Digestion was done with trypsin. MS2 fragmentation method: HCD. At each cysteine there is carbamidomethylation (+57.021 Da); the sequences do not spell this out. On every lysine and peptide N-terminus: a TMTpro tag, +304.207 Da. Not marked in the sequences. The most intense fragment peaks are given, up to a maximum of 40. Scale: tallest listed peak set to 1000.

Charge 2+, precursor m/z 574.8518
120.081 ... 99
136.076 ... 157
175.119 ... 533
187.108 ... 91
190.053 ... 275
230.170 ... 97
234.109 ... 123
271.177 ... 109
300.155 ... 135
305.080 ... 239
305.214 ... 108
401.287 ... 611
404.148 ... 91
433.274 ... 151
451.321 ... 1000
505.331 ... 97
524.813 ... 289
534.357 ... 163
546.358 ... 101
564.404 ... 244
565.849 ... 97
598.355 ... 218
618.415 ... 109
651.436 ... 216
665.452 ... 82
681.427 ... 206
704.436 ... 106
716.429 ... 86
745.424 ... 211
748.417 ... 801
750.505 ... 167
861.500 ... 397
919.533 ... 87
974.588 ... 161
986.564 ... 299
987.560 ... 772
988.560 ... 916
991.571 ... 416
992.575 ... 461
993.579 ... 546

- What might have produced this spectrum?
  QISDLIR - strong

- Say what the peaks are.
  - 175.119: y1+
- 401.287: y3+
- 716.429: y6+
- 433.274: b1+
- 546.358: b2+
- 748.417: b4+
- 861.500: b5+
- 974.588: b6+
- 271.177: y2-NH3+
- 565.849: p-H2O++
- 305.214: cleaved tag

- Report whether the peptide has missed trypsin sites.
  It has none.

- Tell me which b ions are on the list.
  b1, b2, b4, b5 and b6.